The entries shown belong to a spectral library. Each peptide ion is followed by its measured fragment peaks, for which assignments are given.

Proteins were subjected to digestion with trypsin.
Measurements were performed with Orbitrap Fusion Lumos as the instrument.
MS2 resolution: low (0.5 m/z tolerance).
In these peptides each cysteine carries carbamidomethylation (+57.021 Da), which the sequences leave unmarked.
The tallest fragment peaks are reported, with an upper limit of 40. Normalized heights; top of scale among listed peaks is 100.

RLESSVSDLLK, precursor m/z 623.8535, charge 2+
260.17 10.7 y2; 336.79 3.2; 371.60 2.6
373.37 10.9 y3; 399.36 3.9 b3; 428.65 5.5
437.87 5.9; 480.19 2.7; 491.35 4.4
494.59 5.6; 504.40 2.6; 562.33 5.9
570.90 4.2; 573.35 5.8 b5; 575.40 3.5 y5
583.72 2.7; 601.74 8.4; 605.38 4.0
615.21 22.8 precursor-H2O^2; 639.25 3.0; 672.44 8.4 b6
759.51 3.7 b7; 777.54 2.5; 827.58 2.5
848.60 3.9 y8; 857.48 5.5 b8-NH3; 874.45 100.0 b8
891.18 2.9; 970.56 2.8 b9-NH3; 977.63 2.7 y9
987.58 87.3 b9; 1055.69 2.3; 1072.66 17.5 y10-H2O or a10
1082.72 3.1 b10-H2O; 1090.62 5.8 y10; 1100.66 74.7 b10
1118.79 5.8; 1131.62 4.2; 1149.55 2.5
1187.82 3.5
Match confidence: 99%